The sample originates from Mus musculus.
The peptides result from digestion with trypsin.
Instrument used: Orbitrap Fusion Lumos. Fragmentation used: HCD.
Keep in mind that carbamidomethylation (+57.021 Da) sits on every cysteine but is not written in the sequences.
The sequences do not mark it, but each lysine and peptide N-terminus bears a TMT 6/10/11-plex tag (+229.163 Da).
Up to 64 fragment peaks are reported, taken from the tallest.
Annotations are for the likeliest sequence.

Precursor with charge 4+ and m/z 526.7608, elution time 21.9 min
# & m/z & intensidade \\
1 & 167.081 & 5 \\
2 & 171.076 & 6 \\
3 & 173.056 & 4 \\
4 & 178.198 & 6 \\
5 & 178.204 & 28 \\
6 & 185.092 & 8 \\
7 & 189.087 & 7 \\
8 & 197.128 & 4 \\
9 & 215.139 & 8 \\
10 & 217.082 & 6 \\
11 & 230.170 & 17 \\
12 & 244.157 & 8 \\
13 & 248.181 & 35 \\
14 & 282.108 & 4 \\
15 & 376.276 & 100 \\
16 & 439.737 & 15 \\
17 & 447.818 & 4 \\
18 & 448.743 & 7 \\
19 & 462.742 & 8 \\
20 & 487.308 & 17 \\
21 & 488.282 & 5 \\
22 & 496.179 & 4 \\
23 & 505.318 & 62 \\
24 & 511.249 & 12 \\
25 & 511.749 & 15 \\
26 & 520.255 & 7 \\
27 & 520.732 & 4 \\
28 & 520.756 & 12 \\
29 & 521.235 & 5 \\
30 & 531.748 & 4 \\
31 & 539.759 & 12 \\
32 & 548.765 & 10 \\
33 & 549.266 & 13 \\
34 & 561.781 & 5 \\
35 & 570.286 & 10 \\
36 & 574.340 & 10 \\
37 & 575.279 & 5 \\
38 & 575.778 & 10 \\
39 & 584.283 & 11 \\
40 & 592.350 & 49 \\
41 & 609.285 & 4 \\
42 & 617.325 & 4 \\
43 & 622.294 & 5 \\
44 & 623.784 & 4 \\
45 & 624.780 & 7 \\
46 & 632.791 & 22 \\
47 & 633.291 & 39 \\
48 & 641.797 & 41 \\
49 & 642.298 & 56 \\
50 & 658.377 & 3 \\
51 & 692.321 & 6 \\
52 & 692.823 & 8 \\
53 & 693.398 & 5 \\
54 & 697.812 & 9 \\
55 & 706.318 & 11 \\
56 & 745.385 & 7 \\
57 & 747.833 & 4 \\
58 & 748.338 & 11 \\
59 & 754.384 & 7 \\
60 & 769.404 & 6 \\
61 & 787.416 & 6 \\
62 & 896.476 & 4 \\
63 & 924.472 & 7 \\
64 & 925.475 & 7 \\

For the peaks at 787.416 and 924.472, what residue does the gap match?
The peaks are 137.056 apart, matching histidine (H) with residue mass 137.059.

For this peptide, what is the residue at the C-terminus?
Residue: lysine (K).

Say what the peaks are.
376.276 -> y(1) | 505.318 -> y(2) | 642.298 -> b(10)²⁺ M+1 | 592.350 -> y(3) | 641.797 -> b(10)²⁺ | 632.791 -> b(10)-H2O²⁺ | 230.170 -> intact tag | 487.308 -> y(2)-H2O | 511.749 -> b(7)-H2O²⁺ M+1 | 549.266 -> b(8)²⁺ M+1 | 511.249 -> b(7)-H2O²⁺ | 539.759 -> b(8)-H2O²⁺ | 706.318 -> b(11)²⁺ | 584.283 -> b(9)²⁺ | 548.765 -> b(8)²⁺ | 574.340 -> y(3)-H2O | 697.812 -> b(11)-NH3²⁺ | 244.157 -> y(2)-H2O²⁺ | 462.742 -> b(6)²⁺ | 520.255 -> b(7)²⁺ | 925.475 -> b(6) M+1 | 924.472 -> b(6) | 189.087 -> TS internal | 769.404 -> b(5)-H2O | 171.076 -> TS-H2O internal | 787.416 -> b(5) | 217.082 -> SE internal | 575.279 -> b(9)-H2O²⁺ | 693.398 -> y(4) | 896.476 -> a(6) | 173.056 -> DG internal | 747.833 -> b(12)-H2O²⁺

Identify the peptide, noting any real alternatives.
ELNSNHDGADETSEK
Posterior probability: 99%
Other contenders: nothing close

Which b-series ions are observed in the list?
b5, b6, b7, b8, b9, b10 and b11.

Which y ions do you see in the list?
y1, y2, y3 and y4.

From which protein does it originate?
Isoform 2 of Protein SET (Set, Q9EQU5-2), residues 12 to 26.

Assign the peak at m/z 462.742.
The peak at m/z 462.742 comes from b(6)²⁺, that is, the first 6 residues (ELNSNH), charge 2+.